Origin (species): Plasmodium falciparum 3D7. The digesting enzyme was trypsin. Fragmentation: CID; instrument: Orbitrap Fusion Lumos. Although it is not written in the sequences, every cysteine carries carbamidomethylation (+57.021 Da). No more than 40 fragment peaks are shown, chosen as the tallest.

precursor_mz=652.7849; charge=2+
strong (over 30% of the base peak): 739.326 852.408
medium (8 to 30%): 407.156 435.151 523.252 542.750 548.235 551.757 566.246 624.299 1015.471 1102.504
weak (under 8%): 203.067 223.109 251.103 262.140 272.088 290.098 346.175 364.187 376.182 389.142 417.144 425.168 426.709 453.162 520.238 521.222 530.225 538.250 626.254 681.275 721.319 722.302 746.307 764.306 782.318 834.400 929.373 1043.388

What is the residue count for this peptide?
It contains 11 residues.

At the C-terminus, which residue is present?
It is lysine (K).

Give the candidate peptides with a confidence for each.
SDSYLN(+0.98)TFNDK (confidence 99%)

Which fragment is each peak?
b2 203.067; int SY-CO 223.109; int SY 251.103; y2 262.140; b3-H2O 272.088; b3 290.098; int SYL-H2O 346.175; int SYL 364.187; y3 376.182; a4 425.168; y7 2+ 426.709; b4-H2O 435.151; b4 453.162; y4 523.252; a5 538.250; y9-H2O 2+ 542.750; b5-H2O 548.235; y9 2+ 551.757; b5 566.246; y5 624.299; b6 681.275; y6-H2O 721.319; y6-NH3 722.302; y6 739.326; b7-H2O 764.306; b7 782.318; y7-H2O 834.400; y7 852.408; y8 1015.471; y9 1102.504

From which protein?
Serine-repeat antigen protein 6 (SERA6, Q9TY96), residues 503 to 513.

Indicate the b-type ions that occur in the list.
b2, b3, b4, b5, b6 and b7.

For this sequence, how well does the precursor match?
The calculated m/z comes out at 652.7857, for an error of -1.2 ppm.